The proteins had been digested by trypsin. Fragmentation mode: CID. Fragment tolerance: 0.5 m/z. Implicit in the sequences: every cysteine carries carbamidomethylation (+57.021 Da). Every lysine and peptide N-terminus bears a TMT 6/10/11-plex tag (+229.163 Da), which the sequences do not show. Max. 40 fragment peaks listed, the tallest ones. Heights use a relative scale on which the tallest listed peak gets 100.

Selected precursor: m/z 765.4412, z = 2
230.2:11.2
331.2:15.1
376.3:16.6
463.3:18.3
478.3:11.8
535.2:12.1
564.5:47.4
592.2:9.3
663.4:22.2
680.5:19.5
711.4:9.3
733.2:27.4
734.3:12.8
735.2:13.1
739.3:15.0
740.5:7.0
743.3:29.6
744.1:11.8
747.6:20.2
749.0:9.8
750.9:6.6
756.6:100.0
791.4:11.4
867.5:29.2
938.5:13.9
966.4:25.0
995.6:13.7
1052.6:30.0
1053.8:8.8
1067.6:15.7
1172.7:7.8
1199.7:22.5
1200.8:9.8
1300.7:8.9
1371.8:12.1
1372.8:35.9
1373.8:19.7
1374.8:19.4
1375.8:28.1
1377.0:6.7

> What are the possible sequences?
TFGGFQVTSK (prob. 99%)

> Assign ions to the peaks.
331.2: b1, 376.3: y1, 463.3: y2, 478.3: b2, 535.2: b3, 564.5: y3, 592.2: b4, 663.4: y4, 711.4: a5, 739.3: b5, 740.5: b5 13C, 756.6: precursor-H2O^2, 791.4: y5, 867.5: b6, 938.5: y6, 966.4: b7, 995.6: y7, 1052.6: y8, 1067.6: b8, 1199.7: y9, 1200.8: y9 13C

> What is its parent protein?
Biotin--protein ligase (HLCS, P50747), residues 251 to 260.

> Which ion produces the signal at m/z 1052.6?
Peak m/z 1052.6 -> y8: the last 8 residues (GGFQVTSK), charge 1+.

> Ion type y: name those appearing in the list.
y1, y2, y3, y4, y5, y6, y7, y8 and y9.

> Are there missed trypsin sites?
Count: 0.